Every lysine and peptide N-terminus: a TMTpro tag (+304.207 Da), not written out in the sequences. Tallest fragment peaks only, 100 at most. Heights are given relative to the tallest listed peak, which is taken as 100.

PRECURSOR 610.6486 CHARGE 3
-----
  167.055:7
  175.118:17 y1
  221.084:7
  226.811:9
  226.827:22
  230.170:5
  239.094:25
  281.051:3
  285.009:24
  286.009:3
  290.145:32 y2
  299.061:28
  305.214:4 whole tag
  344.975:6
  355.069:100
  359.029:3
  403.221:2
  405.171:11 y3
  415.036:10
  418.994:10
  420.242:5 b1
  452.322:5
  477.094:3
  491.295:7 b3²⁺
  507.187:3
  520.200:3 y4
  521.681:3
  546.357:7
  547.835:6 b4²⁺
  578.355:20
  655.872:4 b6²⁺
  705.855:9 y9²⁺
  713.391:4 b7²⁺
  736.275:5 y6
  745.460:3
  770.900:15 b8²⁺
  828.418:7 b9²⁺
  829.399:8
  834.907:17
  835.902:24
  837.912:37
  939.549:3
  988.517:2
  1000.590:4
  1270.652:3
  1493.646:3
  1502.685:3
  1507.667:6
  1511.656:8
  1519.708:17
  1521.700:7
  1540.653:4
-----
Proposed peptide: DKEISEDDDR (99%)
Modifications: only the fixed ones | Formula: C63[13C]14H126N16[15N]4O30 | Monoisotopic mass: 1828.9300 Da | Precursor error: -3.3 ppm | Explained intensity: 22% | Bonds covered: 7 of 9 | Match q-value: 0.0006 | Neutral mass: 1828.924 Da | Order not fixed by the main ion series: K2-E3, S5-E6

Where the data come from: The enzyme used for digestion was trypsin. The mass spectrometer was Orbitrap Fusion Lumos.